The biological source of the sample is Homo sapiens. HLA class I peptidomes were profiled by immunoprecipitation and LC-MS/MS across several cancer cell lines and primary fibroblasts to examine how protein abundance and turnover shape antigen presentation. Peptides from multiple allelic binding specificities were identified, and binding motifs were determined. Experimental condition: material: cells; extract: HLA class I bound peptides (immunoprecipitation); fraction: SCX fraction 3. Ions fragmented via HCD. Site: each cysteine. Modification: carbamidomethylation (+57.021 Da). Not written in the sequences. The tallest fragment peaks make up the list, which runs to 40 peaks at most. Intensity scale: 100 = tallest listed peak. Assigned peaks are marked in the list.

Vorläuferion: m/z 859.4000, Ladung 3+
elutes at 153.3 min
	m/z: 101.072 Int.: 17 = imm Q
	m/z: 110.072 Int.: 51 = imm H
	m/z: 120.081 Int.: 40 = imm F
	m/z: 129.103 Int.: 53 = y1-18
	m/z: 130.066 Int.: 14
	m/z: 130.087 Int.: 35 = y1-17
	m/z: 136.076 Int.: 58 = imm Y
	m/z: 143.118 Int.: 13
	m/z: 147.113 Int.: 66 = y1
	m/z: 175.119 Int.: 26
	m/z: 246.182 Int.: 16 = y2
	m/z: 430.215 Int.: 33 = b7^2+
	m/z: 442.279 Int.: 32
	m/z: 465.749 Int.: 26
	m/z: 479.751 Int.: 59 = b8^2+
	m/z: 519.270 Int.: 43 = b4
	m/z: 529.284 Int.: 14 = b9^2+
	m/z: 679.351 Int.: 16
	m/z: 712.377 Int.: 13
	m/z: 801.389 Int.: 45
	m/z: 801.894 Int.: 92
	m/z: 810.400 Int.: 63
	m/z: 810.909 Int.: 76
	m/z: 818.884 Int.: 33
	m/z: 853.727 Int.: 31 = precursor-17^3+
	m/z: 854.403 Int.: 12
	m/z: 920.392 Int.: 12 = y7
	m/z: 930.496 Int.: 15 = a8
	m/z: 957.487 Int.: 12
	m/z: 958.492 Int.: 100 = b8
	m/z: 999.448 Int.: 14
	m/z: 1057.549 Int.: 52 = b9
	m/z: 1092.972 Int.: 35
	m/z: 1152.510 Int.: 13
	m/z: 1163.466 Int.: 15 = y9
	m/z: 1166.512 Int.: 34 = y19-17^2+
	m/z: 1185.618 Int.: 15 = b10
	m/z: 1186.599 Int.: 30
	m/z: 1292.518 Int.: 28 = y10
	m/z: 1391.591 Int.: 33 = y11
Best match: ARQYPWGVVQVENEN[Deamidated]HCDFVK
Estimated probability: 0.85
Competing matches: ARQYPWGVVQVEN[Deamidated]ENHCDFVK (prob. 0.05)
Same sequence; the site is what is uncertain.
PTMs: deamidation on N15
Mass error: -5.1 ppm
Backbone bonds with an ion: 10 of 20
Order not shown by the fragments: A1-Y4, P5-G7, N13-E14, N15-F19